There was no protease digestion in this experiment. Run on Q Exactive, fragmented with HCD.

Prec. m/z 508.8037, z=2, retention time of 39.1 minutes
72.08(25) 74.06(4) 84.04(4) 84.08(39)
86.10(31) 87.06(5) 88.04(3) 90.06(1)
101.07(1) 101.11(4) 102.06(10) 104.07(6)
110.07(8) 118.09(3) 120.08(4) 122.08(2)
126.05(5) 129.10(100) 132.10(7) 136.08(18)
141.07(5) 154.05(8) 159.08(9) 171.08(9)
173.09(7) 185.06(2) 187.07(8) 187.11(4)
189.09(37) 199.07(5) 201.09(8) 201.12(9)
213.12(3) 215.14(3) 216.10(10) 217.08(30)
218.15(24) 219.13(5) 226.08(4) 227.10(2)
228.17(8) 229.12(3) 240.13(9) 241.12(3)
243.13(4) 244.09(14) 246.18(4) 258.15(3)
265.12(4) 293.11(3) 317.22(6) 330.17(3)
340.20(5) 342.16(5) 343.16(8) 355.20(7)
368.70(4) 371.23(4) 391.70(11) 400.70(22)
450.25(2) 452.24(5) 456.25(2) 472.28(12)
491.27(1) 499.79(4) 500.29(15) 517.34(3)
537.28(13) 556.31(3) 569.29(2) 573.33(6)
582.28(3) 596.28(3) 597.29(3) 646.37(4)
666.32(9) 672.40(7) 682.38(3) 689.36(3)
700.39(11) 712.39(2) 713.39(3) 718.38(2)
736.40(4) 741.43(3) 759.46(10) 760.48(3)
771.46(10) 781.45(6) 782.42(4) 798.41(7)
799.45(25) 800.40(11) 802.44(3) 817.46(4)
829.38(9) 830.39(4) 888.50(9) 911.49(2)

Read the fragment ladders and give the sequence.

Converting the precursor at m/z 508.8037 (2+) to neutral mass gives 1015.593 Da.

y ladder as read from the C-terminus, with water plus a proton (19.018) as the base:
y1 90.06: +71.04 = A
y2 218.15: +128.09 = K
y3 317.22: +99.07 = V
y5 517.34: +200.12 = a mass that would fit L/I + S, or T + V
y6 646.37: +129.03 = E
y7 759.46: +113.09 = L/I
y8 888.50: +129.04 = E
Beyond the last y ion, up to the whole peptide (MH+): 128.10 = K

b series | from N-terminus | start H+ (1.007):
b2 258.15: +257.14 = a mass that would fit E + K, or R + T
b3 371.23: +113.08 = L/I
b(n) 700.39: +329.16 = a gap that this step does not resolve
b(n) 799.45: +99.06 = V
(MH+ - H2O) less the final b ion: 199.14 = a mass that would fit A + K

Partial sequence: KELE[200.12 Da]VKA. Read L as L or I.

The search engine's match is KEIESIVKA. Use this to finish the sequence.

SI accounts for the 200.12 gap (calc. 200.116).
The peptide's calculated mass is 1015.591 Da.

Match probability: 0.99
Annotation:
- immonium K-NH3, 84.08
- immonium L/I, 86.10
- immonium V, 72.08
- b7, 799.45
- y2, 218.15
- p-NH3²⁺, 500.29
- b6, 700.39
- immonium E, 102.06
- y7, 759.46
- a7, 771.46
- b2-H2O, 240.13
- y2-NH3, 201.12
- y8, 888.50
- a6, 672.40
- b7-H2O, 781.45
- y3, 317.22
- immonium E-H2O, 84.04
- b7-NH3, 782.42
- a1, 101.11
- y6, 646.37
- b3, 371.23
- p-H2O²⁺, 499.79
- y5, 517.34
- b6-H2O, 682.38
- b2-NH3, 241.12
- int. IES, 330.17
- b2, 258.15
- b5-H2O, 569.29
- y1, 90.06